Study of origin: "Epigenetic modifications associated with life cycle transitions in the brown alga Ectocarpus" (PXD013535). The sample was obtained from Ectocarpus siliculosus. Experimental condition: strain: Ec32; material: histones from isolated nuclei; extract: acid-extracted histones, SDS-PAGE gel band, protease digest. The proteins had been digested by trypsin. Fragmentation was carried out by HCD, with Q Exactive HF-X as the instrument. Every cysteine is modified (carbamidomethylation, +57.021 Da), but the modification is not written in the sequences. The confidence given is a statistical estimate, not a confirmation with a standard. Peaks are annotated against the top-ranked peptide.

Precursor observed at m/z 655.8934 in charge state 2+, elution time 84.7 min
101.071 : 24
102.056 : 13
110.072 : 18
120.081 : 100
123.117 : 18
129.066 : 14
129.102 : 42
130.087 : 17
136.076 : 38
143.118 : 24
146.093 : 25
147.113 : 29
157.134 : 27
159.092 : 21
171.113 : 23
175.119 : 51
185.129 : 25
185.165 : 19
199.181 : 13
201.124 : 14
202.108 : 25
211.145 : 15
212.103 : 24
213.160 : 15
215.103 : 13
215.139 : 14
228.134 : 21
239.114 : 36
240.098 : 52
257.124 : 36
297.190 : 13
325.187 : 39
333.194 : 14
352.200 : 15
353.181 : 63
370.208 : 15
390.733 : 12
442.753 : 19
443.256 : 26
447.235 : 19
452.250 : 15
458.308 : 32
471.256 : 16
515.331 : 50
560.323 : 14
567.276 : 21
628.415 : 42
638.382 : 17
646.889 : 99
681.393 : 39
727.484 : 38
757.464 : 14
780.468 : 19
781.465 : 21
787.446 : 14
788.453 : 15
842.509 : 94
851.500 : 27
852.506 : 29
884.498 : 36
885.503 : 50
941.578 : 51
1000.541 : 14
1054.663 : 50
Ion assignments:
a1: 101.071
internal-GA: 129.066
internal-LG-CO: 143.118
internal-AI-CO: 157.134
internal-LG: 171.113
y1: 175.119
internal-AI: 185.129
internal-LV-CO: 185.165
internal-LV: 213.160
internal-VD: 215.103
b2-H2O: 239.114
b2-NH3: 240.098
b2: 257.124
b3-H2O: 352.200
b3-NH3: 353.181
b3: 370.208
b4-NH3: 452.250
y4: 458.308
y5: 515.331
b5-NH3: 567.276
y6: 628.415
precursor-H2O++: 646.889
y7: 727.484
y8: 842.509
y9: 941.578
y10: 1054.663
Peptide: QQLVDVLGAIVR, probability 99%
Modifications: none
Molecular formula: C58H103N17O17
Mass error: +0.4 ppm
Explained intensity: 51%
Cleavages seen: 8 of 11
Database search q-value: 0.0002
Source protein: Uncharacterized protein (Esi_0555_0002, D7G4D9)
Neutral mass: 1309.772 Da